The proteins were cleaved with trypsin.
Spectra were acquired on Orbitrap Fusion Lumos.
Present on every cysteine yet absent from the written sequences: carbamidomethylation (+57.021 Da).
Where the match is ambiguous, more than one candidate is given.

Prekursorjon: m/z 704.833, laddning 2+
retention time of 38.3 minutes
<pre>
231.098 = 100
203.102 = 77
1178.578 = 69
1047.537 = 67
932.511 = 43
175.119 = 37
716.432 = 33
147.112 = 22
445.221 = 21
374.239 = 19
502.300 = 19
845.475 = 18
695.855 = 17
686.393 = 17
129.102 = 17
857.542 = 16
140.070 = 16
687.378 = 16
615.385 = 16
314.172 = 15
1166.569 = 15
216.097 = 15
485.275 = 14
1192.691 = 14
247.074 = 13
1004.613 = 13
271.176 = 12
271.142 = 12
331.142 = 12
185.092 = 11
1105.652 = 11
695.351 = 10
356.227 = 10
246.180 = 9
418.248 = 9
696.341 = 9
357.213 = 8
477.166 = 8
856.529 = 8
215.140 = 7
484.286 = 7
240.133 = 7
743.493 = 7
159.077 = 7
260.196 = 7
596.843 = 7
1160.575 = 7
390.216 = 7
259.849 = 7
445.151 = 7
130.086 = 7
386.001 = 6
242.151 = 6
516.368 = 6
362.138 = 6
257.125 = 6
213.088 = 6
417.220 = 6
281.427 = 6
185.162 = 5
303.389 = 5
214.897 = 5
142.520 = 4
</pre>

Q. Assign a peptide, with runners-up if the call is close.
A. TEMDSETLQQVK
Reliability: 0.99

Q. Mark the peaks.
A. 129.102 -> y1-H2O, 130.086 -> y1-NH3, 147.112 -> y1, 203.102 -> a2, 213.088 -> b2-H2O, 215.140 -> TL internal, 231.098 -> b2, 242.151 -> LQ internal, 246.180 -> y2, 247.074 -> MD internal, 257.125 -> QQ internal, 356.227 -> y3-H2O, 357.213 -> y3-NH3, 362.138 -> b3, 374.239 -> y3, 477.166 -> b4, 484.286 -> y4-H2O, 485.275 -> y4-NH3, 502.300 -> y4, 615.385 -> y5, 716.432 -> y6, 845.475 -> y7, 932.511 -> y8, 1047.537 -> y9, 1160.575 -> y10-H2O, 1178.578 -> y10

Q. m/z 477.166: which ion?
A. Ion b4 is the peak at m/z 477.166: the first 4 residues (TEMD), charge 1+.